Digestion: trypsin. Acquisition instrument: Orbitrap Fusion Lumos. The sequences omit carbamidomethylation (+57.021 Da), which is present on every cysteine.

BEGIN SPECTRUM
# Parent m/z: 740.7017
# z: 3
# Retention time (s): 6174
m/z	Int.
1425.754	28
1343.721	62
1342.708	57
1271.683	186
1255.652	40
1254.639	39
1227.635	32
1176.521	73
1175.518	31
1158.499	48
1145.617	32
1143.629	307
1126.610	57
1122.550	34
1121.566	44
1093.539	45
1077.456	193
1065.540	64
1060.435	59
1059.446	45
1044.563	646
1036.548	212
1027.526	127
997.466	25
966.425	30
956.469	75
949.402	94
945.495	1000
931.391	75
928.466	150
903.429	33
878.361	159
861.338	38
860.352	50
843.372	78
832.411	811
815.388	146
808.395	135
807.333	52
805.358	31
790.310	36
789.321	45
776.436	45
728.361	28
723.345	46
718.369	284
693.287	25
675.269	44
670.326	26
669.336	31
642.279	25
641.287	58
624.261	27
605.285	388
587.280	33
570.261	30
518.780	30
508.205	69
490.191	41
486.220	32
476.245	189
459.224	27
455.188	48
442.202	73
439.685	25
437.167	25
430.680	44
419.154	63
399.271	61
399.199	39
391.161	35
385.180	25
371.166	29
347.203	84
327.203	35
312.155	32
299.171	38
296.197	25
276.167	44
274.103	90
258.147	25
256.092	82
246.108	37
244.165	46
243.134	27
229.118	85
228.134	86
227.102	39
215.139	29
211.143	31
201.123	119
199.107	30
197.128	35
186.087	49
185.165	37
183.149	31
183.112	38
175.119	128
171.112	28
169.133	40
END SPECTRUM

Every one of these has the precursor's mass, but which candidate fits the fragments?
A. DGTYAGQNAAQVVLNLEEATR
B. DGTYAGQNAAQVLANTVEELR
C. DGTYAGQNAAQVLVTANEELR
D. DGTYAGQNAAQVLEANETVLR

A, sequence DGTYAGQNAAQVVLNLEEATR. Totals of matched b and y ions: 21 for A, 14 for B, 15 for C and 14 for D.

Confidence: 99%
Matched peaks: y1 at 175.119; y2 at 276.167; y3 at 347.203; y4 at 476.245; y5 at 605.285; y6 at 718.369; y7 at 832.411; y8 at 945.495; y9 at 1044.563; y10 at 1143.629; y11 at 1271.683; y12 at 1342.708; b3 at 274.103; b4 at 437.167; b5 at 508.205; b7 at 693.287; b8 at 807.333; b9 at 878.361; b10 at 949.402; b11 at 1077.456; b12 at 1176.521; y4-NH3 at 459.224; y5-H2O at 587.280; y7-NH3 at 815.388; y8-NH3 at 928.466; y9-NH3 at 1027.526; y10-NH3 at 1126.610; b3-H2O at 256.092; b4-H2O at 419.154; b5-H2O at 490.191; b7-H2O at 675.269; b8-H2O at 789.321; b8-NH3 at 790.310; b9-H2O at 860.352; b9-NH3 at 861.338; b10-H2O at 931.391; b11-H2O at 1059.446; b11-NH3 at 1060.435; b12-H2O at 1158.499; a3 at 246.108; GQ internal at 186.087; LE-CO internal at 215.139; QV internal at 228.134; LE internal at 243.134; AQV internal at 299.171; QVV internal at 327.203; AGQN internal at 371.166; QNAA internal at 385.180; NLEE internal at 486.220; y12 13C at 1343.721